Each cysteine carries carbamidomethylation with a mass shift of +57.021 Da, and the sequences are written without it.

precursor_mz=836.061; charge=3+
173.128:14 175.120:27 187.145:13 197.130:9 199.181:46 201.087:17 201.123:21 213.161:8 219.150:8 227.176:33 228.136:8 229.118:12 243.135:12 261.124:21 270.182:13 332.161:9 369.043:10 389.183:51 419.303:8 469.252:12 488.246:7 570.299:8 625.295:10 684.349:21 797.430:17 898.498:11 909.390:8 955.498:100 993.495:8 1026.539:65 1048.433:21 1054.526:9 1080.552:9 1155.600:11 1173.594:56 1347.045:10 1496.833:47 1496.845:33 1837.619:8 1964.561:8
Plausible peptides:
#1 GGAPVCFAQCWVFAGTLNTFFR, probability 0.90
Mods: only the fixed ones
Molecular formula: C116H164N30O29S2
Intensity explained: 43%
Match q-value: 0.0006
Protein match: Coagulation factor XIII, A1 polypeptide a, tandem duplicate 1 (f13a1a.1, F1QC84)
Protein positions: 307-328
Protein's organism: Danio rerio
Measured neutral mass: 2505.161 Da
Marked peaks:
175.120  y1+
469.252  y3+
570.299  y4+
684.349  y5+
797.430  y6+
955.498  y8+
1026.539  y9+
1173.594  y10+
1048.433  b10+
1155.600  y10-H2O+
197.130  PV internal
228.136  LN internal

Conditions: Organism: Danio rerio. Homogenized mandible tissue protein (200 µg) digested by FASP with LysC and trypsin, C18 desalted; nanoUPLC 180 min reversed-phase gradient on Q Exactive HF, positive ESI, Top15 data-dependent HCD. Sample conditions: material: regenerating mandible tissue. Proteins were digested with trypsin. Instrument | Q Exactive HF. Fragment m/z values are singly charged equivalents where a charge could be assigned, and as recorded otherwise.